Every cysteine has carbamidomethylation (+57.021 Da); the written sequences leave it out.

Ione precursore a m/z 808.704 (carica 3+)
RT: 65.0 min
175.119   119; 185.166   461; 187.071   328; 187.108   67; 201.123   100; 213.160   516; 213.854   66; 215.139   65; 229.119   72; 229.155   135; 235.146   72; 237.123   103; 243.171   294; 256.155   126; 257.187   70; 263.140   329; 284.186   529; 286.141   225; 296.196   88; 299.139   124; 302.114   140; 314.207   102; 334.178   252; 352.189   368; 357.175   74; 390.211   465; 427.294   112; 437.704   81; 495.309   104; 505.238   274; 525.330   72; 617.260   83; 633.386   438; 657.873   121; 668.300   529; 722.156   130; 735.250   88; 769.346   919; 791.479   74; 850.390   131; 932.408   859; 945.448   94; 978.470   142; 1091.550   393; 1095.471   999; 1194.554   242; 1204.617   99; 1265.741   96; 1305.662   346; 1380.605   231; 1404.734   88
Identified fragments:
175.119,y1
390.211,y3
505.238,y4
668.300,y5
769.346,y6
932.408,y7
1095.471,y8
1194.554,y9
1380.605,y11
302.114,b2
617.260,b5
945.448,b9
187.071,int GE
187.108,int SV
201.123,int LS
229.119,int DL
235.146,int VY-CO
263.140,int VY
286.141,int VGE
357.175,int AVGE
Assignment: WDLSDSVAAVGEVYYTYDTNR
Conf.: almost certain
Matched intensity: 52% | Bond coverage: 12 of 20 | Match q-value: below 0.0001 | From protein: DUF1302 domain-containing protein (MXAN_2659, Q1D8Z5) | Position in protein: 460-480

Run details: Biological source: Myxococcus xanthus DK 1622. Conditions of this sample: strain: DK1622 derivative. The proteins had been digested by trypsin. Data were collected on Q Exactive.